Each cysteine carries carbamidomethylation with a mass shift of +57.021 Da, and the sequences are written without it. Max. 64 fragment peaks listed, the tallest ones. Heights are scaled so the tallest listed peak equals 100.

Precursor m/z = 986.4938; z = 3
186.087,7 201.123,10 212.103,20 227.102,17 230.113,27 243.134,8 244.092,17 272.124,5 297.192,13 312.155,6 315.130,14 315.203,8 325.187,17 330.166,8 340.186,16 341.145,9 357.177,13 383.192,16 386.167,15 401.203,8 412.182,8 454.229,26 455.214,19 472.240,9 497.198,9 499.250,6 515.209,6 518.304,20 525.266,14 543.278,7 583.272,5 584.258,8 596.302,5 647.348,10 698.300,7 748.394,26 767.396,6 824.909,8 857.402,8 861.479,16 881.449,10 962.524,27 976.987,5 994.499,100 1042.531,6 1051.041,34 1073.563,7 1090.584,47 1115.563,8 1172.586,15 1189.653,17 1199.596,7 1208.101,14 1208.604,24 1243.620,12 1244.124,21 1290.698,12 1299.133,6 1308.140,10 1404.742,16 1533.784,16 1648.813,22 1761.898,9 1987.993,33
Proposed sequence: AASIEAANELPEIDENTVQTLTESQRK (99%)
Modified residues: none | Elemental formula: C123H205N35O49 | Monoisotopic mass: 2956.4625 Da | Mass error: -1.0 ppm | Bonds covered: 20 of 26 | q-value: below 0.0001 | Source protein: Mitochondrial import receptor subunit-like protein (CTHT_0062880, G0SE88) | Protein's organism: Chaetomium thermophilum | Observed mass: 2956.460 Da | Stretches of unproven order: A1-S3, P11-E12, S24-K27
Interpreted peaks: internal AN at 186.087; internal SI at 201.123; b3-H2O at 212.103; internal PE at 227.102; b3 at 230.113; internal IE at 243.134; internal NE at 244.092; internal EAA at 272.124; internal SIE-H2O at 312.155; internal ANE at 315.130; b4-H2O at 325.187; internal SIE at 330.166; internal ELP at 340.186; internal NEL at 357.177; internal EAAN at 386.167; internal ASIE at 401.203; b5-H2O at 454.229; internal PEID at 455.214; b5 at 472.240; y4 at 518.304; b6-H2O at 525.266; b6 at 543.278; internal PEIDE at 584.258; b7-H2O at 596.302; y5 at 647.348; internal PEIDEN at 698.300; y6 at 748.394; y13 2+ at 767.396; y14 2+ at 824.909; b9 at 857.402; y7 at 861.479; y15 2+ at 881.449; y8 at 962.524; y17 2+ at 994.499; y18-NH3 2+ at 1042.531; y18 2+ at 1051.041; y9-NH3 at 1073.563; y9 at 1090.584; y19 2+ at 1115.563; y20 2+ at 1172.586; y10 at 1189.653; y21-NH3 2+ at 1199.596; y21 2+ at 1208.101; y21 2+ M+1 at 1208.604; y22 2+ at 1243.620; y22 2+ M+1 at 1244.124; y11 at 1290.698; y23-H2O 2+ at 1299.133; y23 2+ at 1308.140; y12 at 1404.742; y13 at 1533.784; y14 at 1648.813; y15 at 1761.898; y17 at 1987.993

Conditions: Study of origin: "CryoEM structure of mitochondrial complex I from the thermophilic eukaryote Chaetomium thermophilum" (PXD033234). The sample comes from Thermochaetoides thermophila. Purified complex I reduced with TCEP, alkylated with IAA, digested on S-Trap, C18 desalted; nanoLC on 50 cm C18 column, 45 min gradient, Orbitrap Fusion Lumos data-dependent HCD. Experimental condition: material: purified mitochondrial complex I. Cleaved with trypsin. The mass spectrometer used was Orbitrap Fusion Lumos, with HCD as the fragmentation method.